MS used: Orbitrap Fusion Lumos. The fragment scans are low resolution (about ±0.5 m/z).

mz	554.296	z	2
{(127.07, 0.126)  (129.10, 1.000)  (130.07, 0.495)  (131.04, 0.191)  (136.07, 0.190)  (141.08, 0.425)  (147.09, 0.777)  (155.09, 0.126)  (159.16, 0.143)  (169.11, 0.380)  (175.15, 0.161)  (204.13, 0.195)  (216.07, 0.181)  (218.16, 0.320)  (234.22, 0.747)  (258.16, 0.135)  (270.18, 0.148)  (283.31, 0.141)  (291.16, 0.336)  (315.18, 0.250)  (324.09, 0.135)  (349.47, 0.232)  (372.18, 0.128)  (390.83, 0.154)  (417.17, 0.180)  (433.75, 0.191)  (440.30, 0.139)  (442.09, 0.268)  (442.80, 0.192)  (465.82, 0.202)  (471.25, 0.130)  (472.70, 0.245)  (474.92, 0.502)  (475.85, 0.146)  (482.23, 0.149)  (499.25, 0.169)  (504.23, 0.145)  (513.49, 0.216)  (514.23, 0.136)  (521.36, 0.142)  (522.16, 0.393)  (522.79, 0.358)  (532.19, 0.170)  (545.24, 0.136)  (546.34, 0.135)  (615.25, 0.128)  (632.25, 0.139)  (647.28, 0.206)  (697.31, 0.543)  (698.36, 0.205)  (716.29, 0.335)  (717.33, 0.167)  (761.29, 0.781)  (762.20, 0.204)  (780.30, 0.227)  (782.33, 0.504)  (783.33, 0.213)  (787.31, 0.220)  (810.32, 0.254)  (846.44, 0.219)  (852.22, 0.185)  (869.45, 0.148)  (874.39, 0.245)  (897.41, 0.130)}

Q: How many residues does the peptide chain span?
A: Residue count: 9.

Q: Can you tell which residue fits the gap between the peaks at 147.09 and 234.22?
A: Here the gap is 87.13, a match for serine (S) with its residue mass of 87.03.

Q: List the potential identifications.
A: RLM(+15.99)ETNLSK
Estimated probability: 99%
Close rivals: none

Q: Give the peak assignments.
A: 129.10 = a1; 147.09 = y1; 216.07 = y2-H2O; 234.22 = y2; 270.18 = b2; 417.17 = b3; 647.28 = b5; 761.29 = b6; 762.20 = b6 M+1; 874.39 = b7